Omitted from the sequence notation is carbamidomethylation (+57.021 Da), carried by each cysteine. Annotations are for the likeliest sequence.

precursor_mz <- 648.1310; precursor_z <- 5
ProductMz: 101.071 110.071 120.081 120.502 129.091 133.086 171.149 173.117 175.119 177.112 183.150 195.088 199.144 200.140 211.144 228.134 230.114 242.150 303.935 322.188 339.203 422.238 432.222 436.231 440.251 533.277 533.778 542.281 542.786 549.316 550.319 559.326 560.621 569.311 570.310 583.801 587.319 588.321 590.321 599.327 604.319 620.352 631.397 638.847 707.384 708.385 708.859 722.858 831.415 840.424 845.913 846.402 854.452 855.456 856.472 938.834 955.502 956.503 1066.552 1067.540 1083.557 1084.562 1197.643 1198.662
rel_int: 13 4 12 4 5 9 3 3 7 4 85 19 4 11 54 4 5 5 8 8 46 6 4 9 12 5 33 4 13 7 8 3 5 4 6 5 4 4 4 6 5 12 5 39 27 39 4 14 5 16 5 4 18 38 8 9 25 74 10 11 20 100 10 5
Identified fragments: 175.119 [y(1)], 432.222 [y(3)], 840.424 [y(14)^2], 560.621 [y(14)^3], 195.088 [b(2)], 583.801 [b(11)^2], 722.858 [b(13)^2], 831.415 [y(14)-18^2], 101.071 [immonium Q], 110.071 [immonium H], 120.081 [immonium F]
Candidate: GHPEPLDLHLGMFLPTLLHQATEEQQER (weak)
Observed mass: 3235.619 Da

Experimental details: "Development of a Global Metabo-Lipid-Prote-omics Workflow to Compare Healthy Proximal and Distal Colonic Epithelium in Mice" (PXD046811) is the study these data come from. This sample is of Mus musculus origin. Sample details: genotype: wild type; health: healthy. Protease: trypsin. Acquisition details: instrument Q Exactive HF-X, fragmentation HCD.